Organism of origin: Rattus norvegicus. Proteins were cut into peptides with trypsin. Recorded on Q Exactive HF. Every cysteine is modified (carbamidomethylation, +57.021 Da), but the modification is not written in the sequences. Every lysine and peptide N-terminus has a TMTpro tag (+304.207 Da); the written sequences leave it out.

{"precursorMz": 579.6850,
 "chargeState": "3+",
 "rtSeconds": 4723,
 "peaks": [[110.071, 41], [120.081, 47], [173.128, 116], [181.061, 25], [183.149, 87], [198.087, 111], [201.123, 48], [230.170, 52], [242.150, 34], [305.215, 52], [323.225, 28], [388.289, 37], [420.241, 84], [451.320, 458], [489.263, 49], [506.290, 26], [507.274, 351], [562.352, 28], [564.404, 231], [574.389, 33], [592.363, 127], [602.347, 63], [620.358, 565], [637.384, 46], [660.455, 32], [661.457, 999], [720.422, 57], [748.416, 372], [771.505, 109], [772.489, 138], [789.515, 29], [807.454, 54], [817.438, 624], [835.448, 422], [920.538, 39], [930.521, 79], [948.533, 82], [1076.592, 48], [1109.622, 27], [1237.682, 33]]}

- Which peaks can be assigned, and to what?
  y1+ +K 451.320
y2+ +L 564.404
y3+ +P 661.457
y4+ +Q 789.515
b1+ +D 420.241
b2+ +S 507.274
b3+ +L 620.358
b4+ +Q 748.416
b5+ +S 835.448
b6+ +L 948.533
b7+ +Q 1076.592
y4-H2O+ 771.505
y4-NH3+ 772.489
b2-H2O+ 489.263
b3-H2O+ 602.347
b5-H2O+ 817.438
b6-H2O+ 930.521
a3+ 592.363
a4+ 720.422
a5+ 807.454
a6+ 920.538
internal-SL-CO 173.128
internal-SL 201.123
internal-LQ 242.150
cleaved tag 305.215

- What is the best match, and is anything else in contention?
  * DSLQSLQPLK (prob. 0.99)

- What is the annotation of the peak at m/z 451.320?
  The m/z 451.320 peak is y1+, meaning the last residue (K), charge 1+.

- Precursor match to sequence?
  Taking 579.6849 as the calculated m/z, the error equals +0.1 ppm.

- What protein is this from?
  Signal-induced proliferation-associated 1 like 3 (Sipa1l3, F1LYG2), residues 262 to 271.